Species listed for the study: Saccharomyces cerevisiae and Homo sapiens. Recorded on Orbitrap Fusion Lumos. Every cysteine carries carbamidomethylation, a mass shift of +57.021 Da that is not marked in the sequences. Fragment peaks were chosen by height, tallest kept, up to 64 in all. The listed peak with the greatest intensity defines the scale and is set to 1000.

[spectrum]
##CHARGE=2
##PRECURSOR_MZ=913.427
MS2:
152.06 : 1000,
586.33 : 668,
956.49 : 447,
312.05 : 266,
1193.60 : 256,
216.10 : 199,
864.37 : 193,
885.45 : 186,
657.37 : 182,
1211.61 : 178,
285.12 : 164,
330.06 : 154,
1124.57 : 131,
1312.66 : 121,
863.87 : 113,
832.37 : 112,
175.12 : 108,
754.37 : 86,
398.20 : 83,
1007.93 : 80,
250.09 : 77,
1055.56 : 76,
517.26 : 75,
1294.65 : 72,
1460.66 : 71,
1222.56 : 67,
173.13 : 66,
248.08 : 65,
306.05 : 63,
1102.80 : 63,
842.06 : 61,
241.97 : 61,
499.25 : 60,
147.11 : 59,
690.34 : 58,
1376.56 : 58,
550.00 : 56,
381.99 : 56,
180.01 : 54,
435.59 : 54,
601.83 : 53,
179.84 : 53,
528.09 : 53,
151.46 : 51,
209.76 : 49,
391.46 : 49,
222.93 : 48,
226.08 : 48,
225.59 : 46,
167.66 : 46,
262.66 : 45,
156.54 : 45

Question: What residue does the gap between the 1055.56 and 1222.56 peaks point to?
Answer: The residue matching the gap of 167.00 is serine (S) with phosphorylation, residue mass 167.00.

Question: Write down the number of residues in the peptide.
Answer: The peptide is 17 residues long.

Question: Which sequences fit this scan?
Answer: {"SQSLTSS(ph)VANNAPQSVR": 0.95}

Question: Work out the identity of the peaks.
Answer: 175.12 [y1+], 216.10 [b2+], 285.12 [b3-H2O+], 398.20 [b4-H2O+], 499.25 [b5-H2O+], 517.26 [b5+], 586.33 [y5+], 657.37 [y6+], 754.37 [y7-NH3+], 885.45 [y8+], 956.49 [y9+], 1055.56 [y10+], 1124.57 [y11-H3PO4+], 1211.61 [y12-H3PO4+], 1222.56 [y11+], 1312.66 [y13-H3PO4+]

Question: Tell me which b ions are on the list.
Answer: b2 and b5.